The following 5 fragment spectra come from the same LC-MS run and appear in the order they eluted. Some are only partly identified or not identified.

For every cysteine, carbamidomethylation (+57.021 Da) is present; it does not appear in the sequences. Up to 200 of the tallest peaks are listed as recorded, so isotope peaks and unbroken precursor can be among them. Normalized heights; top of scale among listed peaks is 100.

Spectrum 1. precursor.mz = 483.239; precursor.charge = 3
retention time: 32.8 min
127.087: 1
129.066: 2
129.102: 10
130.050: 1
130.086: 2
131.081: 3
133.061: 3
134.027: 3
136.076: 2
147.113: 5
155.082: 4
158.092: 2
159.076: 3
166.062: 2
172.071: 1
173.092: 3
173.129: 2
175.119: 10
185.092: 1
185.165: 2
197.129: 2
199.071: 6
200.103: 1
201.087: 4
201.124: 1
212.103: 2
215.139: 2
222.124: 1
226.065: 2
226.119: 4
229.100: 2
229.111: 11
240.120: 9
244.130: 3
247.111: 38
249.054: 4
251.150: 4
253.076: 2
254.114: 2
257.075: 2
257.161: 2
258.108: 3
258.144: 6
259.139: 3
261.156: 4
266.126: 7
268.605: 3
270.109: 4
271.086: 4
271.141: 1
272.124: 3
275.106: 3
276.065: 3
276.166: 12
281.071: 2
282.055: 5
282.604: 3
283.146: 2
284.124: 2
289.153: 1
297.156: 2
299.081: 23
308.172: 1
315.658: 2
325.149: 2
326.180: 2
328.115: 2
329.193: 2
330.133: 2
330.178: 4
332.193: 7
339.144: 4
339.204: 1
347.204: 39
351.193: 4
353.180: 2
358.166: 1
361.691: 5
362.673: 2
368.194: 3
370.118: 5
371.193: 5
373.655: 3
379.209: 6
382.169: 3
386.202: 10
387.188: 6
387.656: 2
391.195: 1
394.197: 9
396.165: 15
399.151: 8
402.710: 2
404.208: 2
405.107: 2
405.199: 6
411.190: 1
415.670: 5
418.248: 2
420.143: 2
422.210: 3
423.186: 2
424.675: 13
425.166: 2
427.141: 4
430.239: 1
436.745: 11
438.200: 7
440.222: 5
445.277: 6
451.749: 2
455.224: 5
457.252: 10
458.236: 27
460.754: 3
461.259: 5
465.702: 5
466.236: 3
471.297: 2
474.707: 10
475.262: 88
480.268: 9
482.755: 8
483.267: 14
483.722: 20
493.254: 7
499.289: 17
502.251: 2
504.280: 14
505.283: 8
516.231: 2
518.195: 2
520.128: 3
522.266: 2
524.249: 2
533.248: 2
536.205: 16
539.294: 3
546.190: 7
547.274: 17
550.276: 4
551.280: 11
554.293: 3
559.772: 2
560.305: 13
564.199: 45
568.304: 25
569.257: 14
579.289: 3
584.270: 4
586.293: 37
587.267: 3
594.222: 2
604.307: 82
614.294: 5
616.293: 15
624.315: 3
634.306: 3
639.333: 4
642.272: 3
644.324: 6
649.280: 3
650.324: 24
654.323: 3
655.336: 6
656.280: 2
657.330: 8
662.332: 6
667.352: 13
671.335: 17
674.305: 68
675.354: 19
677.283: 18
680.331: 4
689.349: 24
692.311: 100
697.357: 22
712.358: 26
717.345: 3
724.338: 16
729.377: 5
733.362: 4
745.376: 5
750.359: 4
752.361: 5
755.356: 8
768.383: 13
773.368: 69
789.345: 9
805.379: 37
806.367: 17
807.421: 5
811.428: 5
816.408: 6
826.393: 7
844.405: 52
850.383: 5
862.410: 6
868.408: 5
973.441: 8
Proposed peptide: not identified

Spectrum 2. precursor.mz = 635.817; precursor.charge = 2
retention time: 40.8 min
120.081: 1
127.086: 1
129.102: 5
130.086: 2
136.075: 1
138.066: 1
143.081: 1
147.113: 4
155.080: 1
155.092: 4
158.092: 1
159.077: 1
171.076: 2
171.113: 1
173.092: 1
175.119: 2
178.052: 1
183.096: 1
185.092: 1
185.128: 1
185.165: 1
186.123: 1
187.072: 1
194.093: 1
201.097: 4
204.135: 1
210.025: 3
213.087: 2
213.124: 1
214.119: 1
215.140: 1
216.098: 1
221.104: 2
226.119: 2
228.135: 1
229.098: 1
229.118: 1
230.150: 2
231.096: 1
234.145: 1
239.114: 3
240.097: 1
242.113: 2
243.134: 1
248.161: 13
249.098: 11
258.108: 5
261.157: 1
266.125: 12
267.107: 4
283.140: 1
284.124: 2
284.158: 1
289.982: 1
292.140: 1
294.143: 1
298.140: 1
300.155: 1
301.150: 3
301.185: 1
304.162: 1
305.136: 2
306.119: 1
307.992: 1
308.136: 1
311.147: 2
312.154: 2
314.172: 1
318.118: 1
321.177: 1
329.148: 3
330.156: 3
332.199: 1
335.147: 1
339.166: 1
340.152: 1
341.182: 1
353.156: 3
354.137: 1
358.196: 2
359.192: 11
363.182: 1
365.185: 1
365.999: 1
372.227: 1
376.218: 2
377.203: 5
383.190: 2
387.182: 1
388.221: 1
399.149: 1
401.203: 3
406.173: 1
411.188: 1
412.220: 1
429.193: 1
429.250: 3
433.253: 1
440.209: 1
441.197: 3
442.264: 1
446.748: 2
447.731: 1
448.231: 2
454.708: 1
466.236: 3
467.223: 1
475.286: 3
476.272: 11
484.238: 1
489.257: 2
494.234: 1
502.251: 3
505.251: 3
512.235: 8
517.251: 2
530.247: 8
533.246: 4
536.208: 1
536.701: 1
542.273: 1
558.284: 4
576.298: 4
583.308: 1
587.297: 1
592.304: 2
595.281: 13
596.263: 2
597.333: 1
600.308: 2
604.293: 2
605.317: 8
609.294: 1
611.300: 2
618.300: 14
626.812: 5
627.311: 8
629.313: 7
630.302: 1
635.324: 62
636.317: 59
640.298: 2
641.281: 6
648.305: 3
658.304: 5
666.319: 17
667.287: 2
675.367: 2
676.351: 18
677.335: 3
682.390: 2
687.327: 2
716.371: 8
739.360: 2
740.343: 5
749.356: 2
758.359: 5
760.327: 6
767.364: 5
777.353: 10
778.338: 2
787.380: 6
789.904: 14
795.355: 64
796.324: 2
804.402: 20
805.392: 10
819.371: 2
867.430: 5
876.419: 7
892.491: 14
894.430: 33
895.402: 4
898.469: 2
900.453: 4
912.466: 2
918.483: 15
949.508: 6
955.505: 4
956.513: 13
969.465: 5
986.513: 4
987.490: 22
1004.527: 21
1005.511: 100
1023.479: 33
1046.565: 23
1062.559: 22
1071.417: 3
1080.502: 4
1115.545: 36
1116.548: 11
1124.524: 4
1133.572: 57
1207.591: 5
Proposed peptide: HQSLEAEVQ(deam)TK (near certain)
Modified residues: deamidation on Q9
Intensity explained: 53%
Organism: Homo sapiens
Peak labels: 1005.511 y(9); 795.355 b(7); 1133.572 y(10); 1115.545 y(10)-H2O; 894.430 b(8); 1023.479 b(9); 987.490 y(9)-H2O; 676.351 y(6); 666.319 b(6); 918.483 y(8); 595.281 b(5); 248.161 y(2); 266.125 b(2); 476.272 y(4); 1116.548 y(10)-H2O M+1; 359.192 y(3)-H2O; 249.098 b(2)-NH3; 777.353 b(7)-H2O; 805.392 y(7); 512.235 b(9)^2+; 627.311 p-NH3^2+; 605.317 y(5); 876.419 b(8)-H2O; 787.380 y(7)-H2O; 767.364 a(7); 129.102 y(1)-H2O; 626.812 p-H2O^2+; 377.203 y(3); 558.284 y(10)-H2O^2+; 1124.524 b(10); 147.113 y(1); 648.305 b(6)-H2O; 466.236 b(4); 401.203 int. SLEA; 353.156 b(3); 230.150 y(2)-H2O; 130.086 y(1)-NH3; 778.338 b(7)-NH3; 448.231 b(4)-H2O; 213.087 int. Q(deam)T-H2O; 229.118 int. EV; 587.297 y(5)-H2O; 314.172 int. LEA; 216.098 int. QS; 243.134 int. LE; 300.155 int. AEV; 335.147 b(3)-H2O; 215.140 int. LE-CO; 231.096 int. Q(deam)T

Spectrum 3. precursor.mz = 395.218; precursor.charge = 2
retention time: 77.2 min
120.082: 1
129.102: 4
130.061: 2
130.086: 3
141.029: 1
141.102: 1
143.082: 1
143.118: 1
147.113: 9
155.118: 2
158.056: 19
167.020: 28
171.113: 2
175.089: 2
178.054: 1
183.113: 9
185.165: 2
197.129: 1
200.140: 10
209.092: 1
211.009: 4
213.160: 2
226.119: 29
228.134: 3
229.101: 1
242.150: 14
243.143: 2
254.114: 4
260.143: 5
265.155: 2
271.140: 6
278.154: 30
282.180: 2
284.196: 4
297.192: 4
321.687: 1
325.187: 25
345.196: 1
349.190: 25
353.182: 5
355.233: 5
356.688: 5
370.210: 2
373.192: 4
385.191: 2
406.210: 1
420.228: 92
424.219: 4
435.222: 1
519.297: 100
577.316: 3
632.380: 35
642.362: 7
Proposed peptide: (carb)-NIVAAMK (very likely)
Modified residues: carbamylation on the N-terminus
Intensity explained: 72%
Organism: Homo sapiens
Peak labels: 519.297 y(5); 420.228 y(4); 632.380 y(6); 278.154 y(2); 349.190 y(3); 158.056 b(1); 242.150 int. VAA; 147.113 y(1); 271.140 b(2); 355.233 int. IVAA; 353.182 b(3)-NH3; 260.143 y(2)-H2O; 373.192 int. VAAM; 284.196 int. IVA; 129.102 y(1)-H2O; 254.114 b(2)-NH3; 424.219 b(4)-NH3; 130.086 y(1)-NH3; 185.165 int. IV-CO; 171.113 int. VA; 213.160 int. IV; 130.061 a(1); 370.210 b(3); 243.143 a(2); 143.118 int. VA-CO; 143.082 int. AA

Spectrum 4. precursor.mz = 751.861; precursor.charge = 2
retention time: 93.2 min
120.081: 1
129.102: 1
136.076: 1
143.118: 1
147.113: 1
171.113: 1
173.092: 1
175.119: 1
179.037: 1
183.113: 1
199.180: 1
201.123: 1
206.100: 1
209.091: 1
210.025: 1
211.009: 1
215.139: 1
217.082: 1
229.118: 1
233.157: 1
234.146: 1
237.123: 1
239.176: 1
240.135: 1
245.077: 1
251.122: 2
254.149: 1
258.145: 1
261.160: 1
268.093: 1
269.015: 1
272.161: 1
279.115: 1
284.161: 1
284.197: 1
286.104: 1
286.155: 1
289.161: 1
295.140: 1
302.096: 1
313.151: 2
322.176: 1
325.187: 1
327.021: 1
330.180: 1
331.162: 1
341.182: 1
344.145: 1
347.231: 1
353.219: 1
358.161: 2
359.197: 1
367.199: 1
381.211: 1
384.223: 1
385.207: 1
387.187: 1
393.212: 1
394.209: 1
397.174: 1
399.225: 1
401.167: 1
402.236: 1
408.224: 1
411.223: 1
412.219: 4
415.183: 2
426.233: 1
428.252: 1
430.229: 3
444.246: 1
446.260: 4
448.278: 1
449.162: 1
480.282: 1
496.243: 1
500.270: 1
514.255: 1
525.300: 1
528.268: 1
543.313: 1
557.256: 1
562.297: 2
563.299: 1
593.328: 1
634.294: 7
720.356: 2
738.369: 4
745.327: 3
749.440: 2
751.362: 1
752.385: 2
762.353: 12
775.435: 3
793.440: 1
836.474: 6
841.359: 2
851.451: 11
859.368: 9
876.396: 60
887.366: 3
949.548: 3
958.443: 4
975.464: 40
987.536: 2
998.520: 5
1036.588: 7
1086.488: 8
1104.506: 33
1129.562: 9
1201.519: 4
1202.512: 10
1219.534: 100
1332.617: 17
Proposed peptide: GLIDEVNQD(-h2o)FTNR (likely); alternatively GLIDEVNQDFT(-h2o)NR (long shot)
The site of the modification is ambiguous.
Organism: Homo sapiens
Peak labels, assuming the first: 1219.534 y(10); 876.396 y(7); 975.464 y(8); 1104.506 y(9); 1332.617 y(11); 762.353 y(6); 1202.512 y(10)-NH3; 859.368 y(7)-NH3; 1086.488 y(9)-H2O; 634.294 y(5); 958.443 y(8)-NH3; 1201.519 y(10)-H2O; 745.327 y(6)-NH3; 358.161 int. IDE; 229.118 int. ID; 143.118 a(2); 245.077 int. DE; 171.113 b(2); 399.225 b(4); 528.268 b(5); 500.270 a(5); 284.197 b(3); 344.145 int. DEV; 289.161 y(2); 201.123 int. ID-CO; 381.211 b(4)-H2O; 120.081 imm(F); 175.119 y(1); 217.082 int. DE-CO

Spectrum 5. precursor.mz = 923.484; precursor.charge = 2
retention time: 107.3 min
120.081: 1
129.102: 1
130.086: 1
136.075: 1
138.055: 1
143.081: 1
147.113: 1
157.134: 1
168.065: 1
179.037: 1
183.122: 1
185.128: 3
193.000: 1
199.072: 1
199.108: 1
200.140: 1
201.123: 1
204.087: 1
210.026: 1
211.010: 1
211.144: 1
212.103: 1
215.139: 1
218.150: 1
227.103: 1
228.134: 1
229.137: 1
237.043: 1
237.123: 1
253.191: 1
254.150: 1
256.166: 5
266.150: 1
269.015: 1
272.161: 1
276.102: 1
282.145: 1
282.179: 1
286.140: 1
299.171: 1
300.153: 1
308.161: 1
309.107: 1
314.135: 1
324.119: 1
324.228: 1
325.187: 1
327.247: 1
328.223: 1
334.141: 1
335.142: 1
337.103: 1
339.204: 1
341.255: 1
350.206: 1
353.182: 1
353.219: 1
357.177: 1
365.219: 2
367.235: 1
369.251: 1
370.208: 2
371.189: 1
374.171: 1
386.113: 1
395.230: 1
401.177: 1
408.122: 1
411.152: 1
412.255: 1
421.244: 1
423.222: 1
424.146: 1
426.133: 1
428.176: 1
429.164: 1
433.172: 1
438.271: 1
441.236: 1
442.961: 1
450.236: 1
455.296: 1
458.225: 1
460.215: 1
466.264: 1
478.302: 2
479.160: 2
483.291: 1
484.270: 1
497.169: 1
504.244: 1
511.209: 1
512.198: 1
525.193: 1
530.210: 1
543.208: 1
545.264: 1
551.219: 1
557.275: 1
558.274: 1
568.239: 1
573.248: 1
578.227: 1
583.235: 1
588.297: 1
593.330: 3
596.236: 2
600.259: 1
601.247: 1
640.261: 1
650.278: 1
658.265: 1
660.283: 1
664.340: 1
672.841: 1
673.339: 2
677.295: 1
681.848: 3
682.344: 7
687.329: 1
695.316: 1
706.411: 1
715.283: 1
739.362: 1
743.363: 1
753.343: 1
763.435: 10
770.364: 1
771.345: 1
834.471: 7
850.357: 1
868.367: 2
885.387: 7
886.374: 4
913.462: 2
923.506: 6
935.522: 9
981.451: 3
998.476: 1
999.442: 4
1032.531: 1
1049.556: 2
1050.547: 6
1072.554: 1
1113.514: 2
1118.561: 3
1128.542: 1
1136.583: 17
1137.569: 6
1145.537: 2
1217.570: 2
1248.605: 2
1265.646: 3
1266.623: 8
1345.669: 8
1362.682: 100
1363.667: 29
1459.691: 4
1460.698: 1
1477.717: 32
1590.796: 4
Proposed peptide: LAALNPESN(deam)TAGLDIFAK (near certain)
Modified residues: deamidation on N9
Intensity explained: 44%
Organism: Homo sapiens
Peak labels: 1477.717 y(14); 1363.667 y(13); 763.435 y(7); 935.522 y(9); 1266.623 y(12); 1345.669 y(13)-H2O; 682.344 y(13)^2+; 834.471 y(8); 1137.569 y(11); 1050.547 y(10); 256.166 b(3); 1590.796 y(15); 593.330 y(5); 185.128 b(2); 478.302 y(4); 673.339 y(13)-H2O^2+; 365.219 y(3); 370.208 int. AALN; 1248.605 y(12)-H2O; 483.291 b(5); 706.411 y(6); 1032.531 y(10)-H2O; 299.171 int. ALN; 341.255 a(4); 429.164 int. PESN(deam); 601.247 int. PESN(deam)TA; 325.187 int. LNP; 227.103 int. PE; 466.264 b(5)-NH3; 369.251 b(4); 739.362 y(14)^2+; 157.134 a(2); 228.134 int. LN; 218.150 y(2); 314.135 int. PES; 455.296 a(5); 530.210 int. PESN(deam)T; 199.108 int. PE-CO; 428.176 int. NPES; 147.113 y(1); 200.140 y(2)-H2O; 129.102 y(1)-H2O; 201.123 y(2)-NH3; 357.177 int. AGLD; 286.140 int. GLD; 130.086 y(1)-NH3; 120.081 imm(F); 143.081 int. AA; 212.103 int. NP

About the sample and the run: Taxon: Homo sapiens. Conditions of this sample: material: synovial tissue biopsy; clinical group: rheumatoid arthritis, lymphoid pathotype; treatment: none (treatment-naive); extract: total proteome. The proteins were cleaved with trypsin. Instrument for these spectra: Q Exactive.